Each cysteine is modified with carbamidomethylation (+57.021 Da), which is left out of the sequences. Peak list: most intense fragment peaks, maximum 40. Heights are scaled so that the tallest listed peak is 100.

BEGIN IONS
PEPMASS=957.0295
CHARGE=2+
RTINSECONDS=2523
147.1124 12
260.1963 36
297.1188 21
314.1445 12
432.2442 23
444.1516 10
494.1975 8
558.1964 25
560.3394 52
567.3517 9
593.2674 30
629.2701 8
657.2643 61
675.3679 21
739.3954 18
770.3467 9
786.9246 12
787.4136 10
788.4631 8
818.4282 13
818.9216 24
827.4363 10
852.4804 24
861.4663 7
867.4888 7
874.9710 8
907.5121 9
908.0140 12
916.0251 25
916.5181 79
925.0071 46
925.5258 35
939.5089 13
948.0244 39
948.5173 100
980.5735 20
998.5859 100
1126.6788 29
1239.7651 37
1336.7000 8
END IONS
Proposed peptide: QGQM(+15.99)NVLKPLIDKGDIK
Probability: 0.99
Other possibilities: none found
Modified residues: oxidation on M4
Precursor error: -0.4 ppm
Cleavages seen: 9 of 16
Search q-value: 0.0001
Stretches of unproven order: Q1-Q3, M4-V6, P9-I11, G14-D15
Fragment matches: 147.1124 y(1), 260.1963 y(2), 297.1188 b(3)-NH3, 314.1445 b(3), 432.2442 y(4), 444.1516 b(4)-NH3, 558.1964 b(5)-NH3, 560.3394 y(5), 567.3517 internal PLIDK, 657.2643 b(6)-NH3, 675.3679 y(6), 770.3467 b(7)-NH3, 818.4282 b(15)-H2O++, 818.9216 b(15)-NH3++, 827.4363 b(15)++, 874.9710 b(16)-H2O++, 948.0244 precursor-H2O++, 948.5173 precursor-NH3++, 980.5735 y(9)-H2O, 998.5859 y(9), 1126.6788 y(10), 1239.7651 y(11), 1336.7000 b(12)-NH3

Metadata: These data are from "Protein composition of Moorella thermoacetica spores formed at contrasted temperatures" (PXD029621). Taxon: Moorella thermoacetica ATCC 39073. Sample details: strain: ATCC 39073; material: spores; treatment: sporulation at 55 °C; medium: meat liver agar; extract: total spore protein extract. Peptides were generated by digestion with trypsin. Acquisition details: instrument Exactive Plus, fragmentation HCD.